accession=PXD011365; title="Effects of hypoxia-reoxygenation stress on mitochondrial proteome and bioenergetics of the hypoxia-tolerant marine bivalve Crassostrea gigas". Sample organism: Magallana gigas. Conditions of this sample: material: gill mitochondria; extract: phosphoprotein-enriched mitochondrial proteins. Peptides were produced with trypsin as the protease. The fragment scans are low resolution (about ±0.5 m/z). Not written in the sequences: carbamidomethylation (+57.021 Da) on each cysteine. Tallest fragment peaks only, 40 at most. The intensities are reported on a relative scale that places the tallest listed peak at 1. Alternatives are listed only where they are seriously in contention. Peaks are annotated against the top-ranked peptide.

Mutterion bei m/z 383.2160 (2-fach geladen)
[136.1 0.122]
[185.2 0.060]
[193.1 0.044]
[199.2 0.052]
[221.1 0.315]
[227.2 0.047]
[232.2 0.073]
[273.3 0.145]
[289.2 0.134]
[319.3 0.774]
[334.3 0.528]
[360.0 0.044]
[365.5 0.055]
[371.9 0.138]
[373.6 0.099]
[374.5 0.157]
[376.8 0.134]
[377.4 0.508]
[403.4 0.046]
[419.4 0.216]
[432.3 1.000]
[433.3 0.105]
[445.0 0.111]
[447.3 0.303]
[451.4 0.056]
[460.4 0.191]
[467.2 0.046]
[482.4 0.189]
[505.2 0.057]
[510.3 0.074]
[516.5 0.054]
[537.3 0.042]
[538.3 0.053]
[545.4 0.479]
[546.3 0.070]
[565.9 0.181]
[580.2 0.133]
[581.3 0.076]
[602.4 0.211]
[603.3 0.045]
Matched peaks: 232.2: y2+ | 319.3: y3+ | 432.3: y4+ | 545.4: y5+ | 273.3: y5++ | 602.4: y6+ | 221.1: b2+ | 334.3: b3+ | 447.3: b4+ | 193.1: a2+ | 374.5: precursor-H2O++ | 433.3: y4+ isotope | 546.3: y5+ isotope | 603.3: y6+ isotope
Top hit: YGLISGR
Confidence in the match: weak
Other contenders: YGLLSGR - weak
The sequence fits with Ile and with Leu.
Neutral mass: 764.417 Da